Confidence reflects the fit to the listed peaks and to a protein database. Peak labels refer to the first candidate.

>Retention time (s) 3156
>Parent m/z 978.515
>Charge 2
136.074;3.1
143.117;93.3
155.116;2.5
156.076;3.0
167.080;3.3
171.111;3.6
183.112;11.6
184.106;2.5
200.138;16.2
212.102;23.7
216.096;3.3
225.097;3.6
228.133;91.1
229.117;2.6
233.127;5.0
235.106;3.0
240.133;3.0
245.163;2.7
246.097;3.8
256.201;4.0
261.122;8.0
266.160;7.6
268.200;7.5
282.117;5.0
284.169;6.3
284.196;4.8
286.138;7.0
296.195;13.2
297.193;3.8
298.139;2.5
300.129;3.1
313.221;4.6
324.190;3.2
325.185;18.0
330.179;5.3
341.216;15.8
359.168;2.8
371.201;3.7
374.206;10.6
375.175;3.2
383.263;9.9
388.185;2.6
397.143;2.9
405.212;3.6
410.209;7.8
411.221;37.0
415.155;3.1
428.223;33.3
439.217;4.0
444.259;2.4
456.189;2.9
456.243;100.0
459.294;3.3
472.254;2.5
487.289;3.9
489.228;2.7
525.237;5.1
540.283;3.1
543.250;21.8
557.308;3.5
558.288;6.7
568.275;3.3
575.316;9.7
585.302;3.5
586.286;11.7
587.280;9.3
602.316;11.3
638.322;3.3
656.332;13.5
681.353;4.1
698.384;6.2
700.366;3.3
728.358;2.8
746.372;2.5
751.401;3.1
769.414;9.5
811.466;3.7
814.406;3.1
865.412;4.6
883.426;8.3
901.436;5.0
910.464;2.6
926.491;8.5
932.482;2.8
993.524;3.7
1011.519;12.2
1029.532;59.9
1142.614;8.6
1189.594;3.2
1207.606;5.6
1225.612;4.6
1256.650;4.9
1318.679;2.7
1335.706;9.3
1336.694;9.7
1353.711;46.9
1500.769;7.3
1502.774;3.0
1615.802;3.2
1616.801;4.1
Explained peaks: 136.074 imm Y, 143.117 a(1), 171.111 b(1), 184.106 int PN-CO, 200.138 a(2), 212.102 int PN, 225.097 int SH, 228.133 b(2), 229.117 int LD, 233.127 int PY-CO, 261.122 int PY, 266.160 y(2)-H2O, 282.117 int GSH, 284.169 y(2), 286.138 int GLD, 313.221 a(3), 325.185 int PNL, 341.216 b(3), 359.168 int FPN, 371.201 y(3), 374.206 int LPY, 397.143 int DGSH, 410.209 y(4)-H2O, 428.223 y(4), 456.243 b(4), 472.254 int FPNL, 487.289 int LPYL, 525.237 y(5)-H2O, 543.250 y(5), 585.302 b(5)-H2O, 602.316 int PYLID, 638.322 y(6)-H2O, 656.332 y(6), 698.384 int PNLPYL, 700.366 b(6), 751.401 y(7)-H2O, 769.414 y(7), 814.406 b(7), 910.464 b(8)-NH3, 932.482 y(8), 1011.519 y(9)-H2O, 1029.532 y(9), 1142.614 y(10), 1256.650 y(11), 1335.706 y(12)-H2O, 1336.694 y(12)-NH3, 1353.711 y(12), 1500.769 y(13), 1615.802 y(14), 1616.801 y(14) 13C
Ranked matches:
1) [Carbamidomethyl]-LGLDFPNLPYLIDGSHK - more likely than not

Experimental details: Enzyme: trypsin. Dissociation method: HCD.